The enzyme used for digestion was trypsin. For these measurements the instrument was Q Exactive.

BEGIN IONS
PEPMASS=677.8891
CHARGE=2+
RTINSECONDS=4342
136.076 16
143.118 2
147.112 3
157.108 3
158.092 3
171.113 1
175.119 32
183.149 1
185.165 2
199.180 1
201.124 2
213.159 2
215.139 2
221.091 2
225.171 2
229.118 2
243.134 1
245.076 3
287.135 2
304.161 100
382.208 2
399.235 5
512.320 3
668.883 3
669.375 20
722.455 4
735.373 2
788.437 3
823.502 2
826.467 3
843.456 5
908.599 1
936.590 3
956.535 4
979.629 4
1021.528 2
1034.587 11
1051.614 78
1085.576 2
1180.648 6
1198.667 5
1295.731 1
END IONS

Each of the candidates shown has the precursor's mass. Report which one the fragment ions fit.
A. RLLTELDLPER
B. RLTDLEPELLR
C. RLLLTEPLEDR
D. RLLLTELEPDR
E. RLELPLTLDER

The answer is E. b and y ions matched to peaks: 6 for A, 4 for B, 6 for C, 4 for D and 13 for E.

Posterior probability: 0.99
Matched peaks:
175.119  y1
304.161  y2
843.456  y7
956.535  y8
1085.576  y9
1198.667  y10
399.235  b3
512.320  b4
722.455  b6
823.502  b7
936.590  b8
1051.614  b9
1180.648  b10
157.108  y1-18
158.092  y1-17
287.135  y2-17
382.208  b3-17
1034.587  b9-17
668.883  precursor-18^2+
669.375  precursor-17^2+
201.124  int LD-28
215.139  int LT
229.118  int LD
243.134  int LE
245.076  int DE